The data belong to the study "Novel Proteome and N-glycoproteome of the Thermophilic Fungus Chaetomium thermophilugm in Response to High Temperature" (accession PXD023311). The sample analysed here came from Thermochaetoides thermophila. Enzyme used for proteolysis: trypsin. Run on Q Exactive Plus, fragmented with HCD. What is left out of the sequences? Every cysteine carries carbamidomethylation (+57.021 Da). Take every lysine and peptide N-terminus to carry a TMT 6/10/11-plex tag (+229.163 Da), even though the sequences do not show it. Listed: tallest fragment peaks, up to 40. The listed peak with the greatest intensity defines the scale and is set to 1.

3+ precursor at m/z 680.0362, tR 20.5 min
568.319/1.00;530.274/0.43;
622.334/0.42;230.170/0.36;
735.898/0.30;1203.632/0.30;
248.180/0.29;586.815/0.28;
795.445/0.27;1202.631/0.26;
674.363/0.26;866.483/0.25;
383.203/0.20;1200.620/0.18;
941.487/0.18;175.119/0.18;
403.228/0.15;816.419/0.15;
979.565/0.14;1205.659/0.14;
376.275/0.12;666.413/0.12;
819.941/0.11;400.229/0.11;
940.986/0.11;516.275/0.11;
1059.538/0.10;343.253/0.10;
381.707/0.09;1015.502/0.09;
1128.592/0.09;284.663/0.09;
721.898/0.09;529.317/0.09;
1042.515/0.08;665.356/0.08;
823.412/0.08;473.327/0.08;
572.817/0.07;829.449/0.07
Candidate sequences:
1) DRFNAPELANLPAPQR 99%
PTMs: only the fixed ones
Molecular formula: C87[13C]4H145N26[15N]O26
Explained intensity: 65%
Bonds covered: 8 of 15
Species: Chaetomium thermophilum
Labelled peaks:
568.319: y5
530.274: b7^2+
622.334: b9^2+
230.170: tag ion
735.898: b11^2+
586.815: b8^2+
795.445: y7
674.363: prec-NH3^3+
866.483: y8
383.203: y3-NH3
175.119: y1
816.419: b5-NH3
979.565: y9
1205.659: y11
819.941: b13^2+
400.229: y3
1059.538: b7
381.707: b4^2+
284.663: y5^2+
1042.515: b7-NH3